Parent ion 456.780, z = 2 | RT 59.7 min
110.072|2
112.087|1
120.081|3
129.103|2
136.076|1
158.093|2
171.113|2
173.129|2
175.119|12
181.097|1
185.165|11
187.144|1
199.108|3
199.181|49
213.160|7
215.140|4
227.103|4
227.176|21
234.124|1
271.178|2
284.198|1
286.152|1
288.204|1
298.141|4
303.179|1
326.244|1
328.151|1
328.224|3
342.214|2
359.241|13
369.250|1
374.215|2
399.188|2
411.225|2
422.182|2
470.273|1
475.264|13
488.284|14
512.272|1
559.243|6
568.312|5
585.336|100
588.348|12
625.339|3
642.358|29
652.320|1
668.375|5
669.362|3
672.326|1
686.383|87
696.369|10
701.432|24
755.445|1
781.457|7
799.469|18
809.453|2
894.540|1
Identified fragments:
* 175.119 = y1 +R
* 288.204 = y2 +L
* 359.241 = y3 +A
* 488.284 = y4 +E
* 585.336 = y5 +P
* 686.383 = y6 +T
* 799.469 = y7 +I
* 227.176 = b2 +II
* 328.224 = b3 +T
* 158.093 = y1-NH3
* 271.178 = y2-NH3
* 342.214 = y3-NH3
* 470.273 = y4-H2O
* 568.312 = y5-NH3
* 668.375 = y6-H2O
* 669.362 = y6-NH3
* 781.457 = y7-H2O
* 199.181 = a2
* 171.113 = int. TP-CO
* 181.097 = int. TP-H2O
* 187.144 = int. IT-CO
* 199.108 = int. TP
* 215.140 = int. IT
* 227.103 = int. PE
* 298.141 = int. PEA
* 328.151 = int. TPE
* 399.188 = int. TPEA
* 411.225 = int. PEAL
* 112.087 = immonium R-NH3
Shortlist:
1) IITPEALR, 0.99
Molecular formula: C41H73N11O12
Matched intensity: 72%
Bond coverage: 7 of 7
Precursor neutral mass: 911.545 Da
Order not fixed by the main ion series: none

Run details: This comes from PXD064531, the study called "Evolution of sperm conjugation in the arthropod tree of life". Recorded for this sample: organism: Cuerna striata; material: spermatostyles (pooled from several males); extract: SDS-PAGE gel slice, in-gel tryptic digest; fraction: gel slice 4. Enzyme used for proteolysis: trypsin. MS instrument: Orbitrap Fusion Lumos.